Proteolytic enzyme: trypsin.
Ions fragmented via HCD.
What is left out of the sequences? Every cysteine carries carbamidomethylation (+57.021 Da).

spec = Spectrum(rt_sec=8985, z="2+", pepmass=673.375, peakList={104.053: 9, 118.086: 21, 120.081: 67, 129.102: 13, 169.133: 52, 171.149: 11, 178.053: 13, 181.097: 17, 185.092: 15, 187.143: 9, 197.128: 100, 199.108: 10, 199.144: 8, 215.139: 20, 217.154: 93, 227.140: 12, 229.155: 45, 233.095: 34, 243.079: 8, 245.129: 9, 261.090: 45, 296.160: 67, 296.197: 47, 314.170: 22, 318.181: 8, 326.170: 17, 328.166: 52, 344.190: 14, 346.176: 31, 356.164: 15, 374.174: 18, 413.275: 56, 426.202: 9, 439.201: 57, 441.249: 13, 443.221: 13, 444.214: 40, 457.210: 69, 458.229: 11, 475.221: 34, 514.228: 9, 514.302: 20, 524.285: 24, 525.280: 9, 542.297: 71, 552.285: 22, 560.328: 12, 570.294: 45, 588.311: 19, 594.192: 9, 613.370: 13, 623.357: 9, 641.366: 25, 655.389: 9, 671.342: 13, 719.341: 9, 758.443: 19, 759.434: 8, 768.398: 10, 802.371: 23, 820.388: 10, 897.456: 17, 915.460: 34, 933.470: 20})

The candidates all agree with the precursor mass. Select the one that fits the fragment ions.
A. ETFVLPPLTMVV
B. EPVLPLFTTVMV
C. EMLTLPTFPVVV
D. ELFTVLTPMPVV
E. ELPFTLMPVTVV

The answer is EMLTLPTFPVVV, option C. Compare the matched b and y ions: 2 for A, 2 for B, 9 for C, 3 for D and 4 for E.

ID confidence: 99%
Fragment assignments: 104.053 [imm M] | 118.086 [y1] | 120.081 [imm F] | 199.144 [y2-H2O] | 217.154 [y2] | 233.095 [a2] | 243.079 [b2-H2O] | 261.090 [b2] | 296.197 [int(PVV)] | 346.176 [a3] | 356.164 [b3-H2O] | 374.174 [b3] | 413.275 [y4] | 457.210 [b4-H2O] | 475.221 [b4] | 542.297 [int(PTFPV)] | 570.294 [b5-H2O] | 588.311 [b5] | 641.366 [int(PTFPVV)] | 758.443 [y7] | 768.398 [b7-H2O] | 915.460 [b8-H2O] | 933.470 [b8]